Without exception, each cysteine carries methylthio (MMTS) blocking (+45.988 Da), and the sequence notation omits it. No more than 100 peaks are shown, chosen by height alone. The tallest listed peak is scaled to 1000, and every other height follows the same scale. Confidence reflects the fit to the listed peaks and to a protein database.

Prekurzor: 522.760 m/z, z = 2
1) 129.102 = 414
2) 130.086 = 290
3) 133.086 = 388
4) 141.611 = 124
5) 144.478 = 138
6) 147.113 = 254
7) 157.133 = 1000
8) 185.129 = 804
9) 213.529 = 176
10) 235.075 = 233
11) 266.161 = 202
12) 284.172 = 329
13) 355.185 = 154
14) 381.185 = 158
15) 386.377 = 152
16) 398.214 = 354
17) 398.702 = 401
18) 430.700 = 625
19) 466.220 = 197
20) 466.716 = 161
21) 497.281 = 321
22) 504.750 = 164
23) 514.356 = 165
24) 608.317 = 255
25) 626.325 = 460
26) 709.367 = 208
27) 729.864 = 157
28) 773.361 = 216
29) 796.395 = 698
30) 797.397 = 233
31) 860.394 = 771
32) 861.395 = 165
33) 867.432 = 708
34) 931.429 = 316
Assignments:
147.113,y1 +K
284.172,y2 +H
398.214,y3 +N
497.281,y4 +V
626.325,y5 +E
773.361,y6 +M(+15.99)
860.394,y7 +S
430.700,y7^2
931.429,y8 +A
466.220,y8^2
185.129,b2 +IA
129.102,y1-18
130.086,y1-17
266.161,y2-18
381.185,y3-17
608.317,y5-18
709.367,y6-64
796.395,y7-64
398.702,y7-64^2
867.432,y8-64
157.133,a2
235.075,int SM(+15.99)
797.397,y7-64 M+1
861.395,y7 M+1
Peptide: IASM(+15.99)EVNHK
Chance of being right: 99%
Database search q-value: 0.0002 | Residues whose order the peaks leave open: none

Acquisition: The sample was sourced from Marchantia polymorpha. Proteolytic enzyme: trypsin. Instrument: Orbitrap Exploris 480, HCD.